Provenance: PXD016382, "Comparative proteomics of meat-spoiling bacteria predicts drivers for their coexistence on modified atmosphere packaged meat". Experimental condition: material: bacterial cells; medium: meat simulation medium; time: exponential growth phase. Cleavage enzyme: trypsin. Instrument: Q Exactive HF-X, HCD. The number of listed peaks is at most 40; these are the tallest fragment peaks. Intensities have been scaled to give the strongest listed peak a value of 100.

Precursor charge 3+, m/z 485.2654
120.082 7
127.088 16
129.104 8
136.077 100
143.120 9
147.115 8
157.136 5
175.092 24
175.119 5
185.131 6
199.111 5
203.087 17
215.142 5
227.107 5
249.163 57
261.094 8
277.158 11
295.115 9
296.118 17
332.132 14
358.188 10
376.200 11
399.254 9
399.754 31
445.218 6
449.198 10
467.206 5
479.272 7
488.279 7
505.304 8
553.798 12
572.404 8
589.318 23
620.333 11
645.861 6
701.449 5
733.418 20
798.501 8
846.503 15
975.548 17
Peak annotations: 129.104 y1-H2O; 136.077 Y immonium; 147.115 y1; 157.136 int(LA-CO); 175.092 int(AM-CO); 185.131 int(LA); 203.087 int(AM); 249.163 a2; 261.094 int(ME); 277.158 b2; 332.132 int(AME); 445.218 int(LAME); 479.272 y8-H2O²⁺; 488.279 y8²⁺; 505.304 y4; 553.798 y9²⁺; 589.318 y10²⁺; 620.333 y5; 645.861 y11²⁺; 733.418 y6; 846.503 y7; 975.548 y8
Proposed sequence: YLAMEILDKTEK - 99%
Precursor error: +14.4 ppm | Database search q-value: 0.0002 | Protein match: 16S rRNA (cytosine(967)-C(5))-methyltransferase (rsmB, A0AAW9JV06) | Protein's organism: Carnobacterium maltaromaticum | Measured neutral mass: 1452.774 Da